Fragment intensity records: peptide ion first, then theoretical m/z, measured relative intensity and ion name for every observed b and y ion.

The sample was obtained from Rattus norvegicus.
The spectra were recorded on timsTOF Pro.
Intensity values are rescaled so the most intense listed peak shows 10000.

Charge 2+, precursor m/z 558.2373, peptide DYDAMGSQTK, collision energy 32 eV
```
376.2191 3313 (y_3)
394.1245 10000 (b_3)
463.2511 4082 (y_4)
465.1616 3433 (b_4)
520.2726 710 (y_5)
651.3130 8521 (y_6)
722.3502 7339 (y_7)
837.3771 2722 (y_8)
```

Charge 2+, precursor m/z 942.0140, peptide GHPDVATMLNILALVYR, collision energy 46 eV
```
195.0876 9707 (b_2)
407.1674 6602 (b_4)
506.2358 6797 (b_5)
550.3348 7866 (y_4)
577.2729 5342 (b_6)
621.3719 7085 (y_5)
678.3206 7769 (b_7)
734.4559 2815 (y_6)
809.3610 6309 (b_8)
847.5400 6797 (y_7)
922.4451 5244 (b_9)
961.5829 10000 (y_8)
1036.4880 6602 (b_10)
1074.6670 5728 (y_9)
1205.7075 3496 (y_10)
1262.6561 3591 (b_12)
1306.7551 9419 (y_11)
1377.7922 1844 (y_12)
1446.7773 1942 (b_14)
1688.9404 4661 (y_15)
```

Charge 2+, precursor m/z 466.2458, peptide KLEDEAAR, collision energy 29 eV
```
242.1863 4087 (b_2)
317.1932 4160 (y_3)
446.2358 6714 (y_4)
486.2558 2920 (b_4)
561.2627 5767 (y_5)
615.2985 6934 (b_5)
686.3356 1313 (b_6)
690.3053 10000 (y_6)
757.3727 3796 (b_7)
803.3893 7007 (y_7)
```

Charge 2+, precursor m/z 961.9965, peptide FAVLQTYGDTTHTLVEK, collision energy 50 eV
```
219.1128 2163 (b_2)
276.1554 2367 (y_2)
318.1812 10000 (b_3)
375.2238 2494 (y_3)
431.2653 2927 (b_4)
488.3079 2316 (y_4)
559.3239 4734 (b_5)
589.3555 5420 (y_5)
660.3715 1119 (b_6)
726.4145 1858 (y_6)
823.4349 1807 (b_7)
827.4622 1755 (y_7)
880.4564 1145 (b_8)
928.5098 3181 (y_8)
995.4833 891 (b_9)
1043.5367 611 (y_9)
1096.5310 1247 (b_10)
1100.5582 7100 (y_10)
1263.6216 1884 (y_11)
1334.6376 1603 (b_12)
1364.6692 2622 (y_12)
1435.6852 2112 (b_13)
1492.7278 1577 (y_13)
1548.7693 1553 (b_14)
1605.8119 738 (y_14)
1647.8376 636 (b_15)
```

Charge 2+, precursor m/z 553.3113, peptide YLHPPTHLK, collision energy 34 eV
```
397.2558 4751 (y_3)
414.2136 4299 (b_3)
498.3035 2700 (y_4)
595.3562 6851 (y_5)
692.4090 10000 (y_6)
709.3668 3899 (b_6)
829.4679 3250 (y_7)
846.4257 1350 (b_7)
```

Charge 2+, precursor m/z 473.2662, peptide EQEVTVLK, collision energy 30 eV
```
258.1085 2546 (b_2)
260.1969 6797 (y_2)
460.3130 6509 (y_4)
486.2195 1339 (b_4)
559.3813 5405 (y_5)
587.2672 289 (b_5)
686.3356 2152 (b_6)
688.4240 10000 (y_6)
799.4196 1759 (b_7)
816.4825 4697 (y_7)
```

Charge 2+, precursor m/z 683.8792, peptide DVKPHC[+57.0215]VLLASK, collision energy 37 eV
```
234.1448 9399 (y_2)
531.3501 1085 (y_5)
577.3093 7471 (b_5)
790.4492 6865 (y_7)
927.5081 4939 (y_8)
949.4924 6265 (b_8)
1024.5608 10000 (y_9)
1062.5764 6987 (b_9)
1133.6135 3013 (b_10)
1152.6558 2651 (y_10)
```

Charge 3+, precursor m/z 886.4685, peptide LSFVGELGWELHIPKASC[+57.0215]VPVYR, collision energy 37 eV
```
348.1918 5029 (b_3)
437.2507 3816 (y_3)
447.2602 5376 (b_4)
534.3035 3872 (y_4)
633.3243 2544 (b_6)
645.3553 578 (y_11++)
684.8510 1387 (b_12++)
713.8848 7515 (y_12++)
746.4083 3005 (b_7)
803.4298 2659 (b_8)
834.9481 3989 (y_14++)
927.9878 2773 (y_15++)
956.4985 10000 (y_16++)
989.5091 5200 (b_9)
1013.0168 8325 (b_18++)
1013.0406 6533 (y_17++)
1062.5510 1156 (b_19++)
1077.5619 4163 (y_18++)
1106.0726 7632 (y_19++)
1118.5516 3584 (b_10)
1155.6068 1214 (y_20++)
1229.1410 3352 (y_21++)
1231.6357 2428 (b_11)
1272.6570 3005 (y_22++)
1368.6947 1387 (b_12)
```

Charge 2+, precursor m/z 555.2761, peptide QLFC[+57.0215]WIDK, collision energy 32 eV
```
242.1499 4773 (b_2)
262.1397 5381 (y_2)
375.2238 6816 (y_3)
561.3031 10000 (y_4)
721.3338 6968 (y_5)
868.4022 8560 (y_6)
963.4393 757 (b_7)
981.4863 6592 (y_7)
```

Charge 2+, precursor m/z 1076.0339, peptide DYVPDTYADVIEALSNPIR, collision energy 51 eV
```
279.0975 4712 (b_2)
499.2987 10000 (y_4)
586.3307 6729 (y_5)
691.2933 4519 (b_6)
699.4148 2595 (y_6)
770.4519 1827 (y_7)
854.3567 6440 (b_7)
899.4945 5576 (y_8)
925.3938 4136 (b_8)
1012.5786 5098 (y_9)
```

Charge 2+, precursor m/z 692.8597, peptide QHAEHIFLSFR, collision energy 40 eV
```
603.2634 4412 (b_5)
669.3719 10000 (y_5)
716.3475 4707 (b_6)
782.4559 7061 (y_6)
919.5148 7500 (y_7)
1119.5946 10000 (y_9)
```

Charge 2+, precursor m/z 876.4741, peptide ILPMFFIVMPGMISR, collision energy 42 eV
```
262.1510 10000 (y_2)
563.2970 3049 (y_5)
602.3371 1489 (b_5)
660.3497 3760 (y_6)
749.4055 3831 (b_6)
791.3903 1418 (y_7)
890.4587 5957 (y_8)
961.5580 709 (b_8)
1003.5427 4539 (y_9)
1150.6111 1560 (y_10)
1297.6796 709 (y_11)
1428.7201 5459 (y_12)
```